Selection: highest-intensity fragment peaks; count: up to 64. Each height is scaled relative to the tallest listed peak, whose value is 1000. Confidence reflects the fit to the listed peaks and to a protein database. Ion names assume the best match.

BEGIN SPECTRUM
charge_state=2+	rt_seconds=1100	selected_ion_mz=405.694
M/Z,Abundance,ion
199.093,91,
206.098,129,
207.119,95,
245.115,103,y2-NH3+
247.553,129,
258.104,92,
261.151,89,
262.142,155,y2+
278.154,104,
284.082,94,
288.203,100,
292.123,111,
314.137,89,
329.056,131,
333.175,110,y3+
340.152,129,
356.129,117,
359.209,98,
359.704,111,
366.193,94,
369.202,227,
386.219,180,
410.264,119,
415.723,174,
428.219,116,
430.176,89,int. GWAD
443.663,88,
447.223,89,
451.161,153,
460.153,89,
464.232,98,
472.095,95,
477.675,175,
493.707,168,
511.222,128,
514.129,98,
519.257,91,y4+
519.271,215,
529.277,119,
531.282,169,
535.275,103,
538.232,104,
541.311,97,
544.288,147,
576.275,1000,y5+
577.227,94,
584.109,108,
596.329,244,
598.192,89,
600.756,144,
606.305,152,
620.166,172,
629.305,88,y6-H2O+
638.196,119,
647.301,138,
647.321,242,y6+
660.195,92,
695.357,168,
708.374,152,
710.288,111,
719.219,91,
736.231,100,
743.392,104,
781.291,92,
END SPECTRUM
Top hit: YAGWADK (prob. 98%)
PTMs: none | Chemical formula: C38H51N9O11 | Theoretical neutral mass: 809.3708 Da | Intensity explained: 21% | Cleavages seen: 5 of 6 | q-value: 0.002 | Precursor neutral mass: 809.373 Da | Peptide ends: one end was not made by the enzyme

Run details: Sample organism: Homo sapiens. The sample: material: cerebral cortex; clinical group: chronic traumatic encephalopathy; extract: sarkosyl-insoluble fraction. enzyme=trypsin. Mass spectrometer: timsTOF Pro.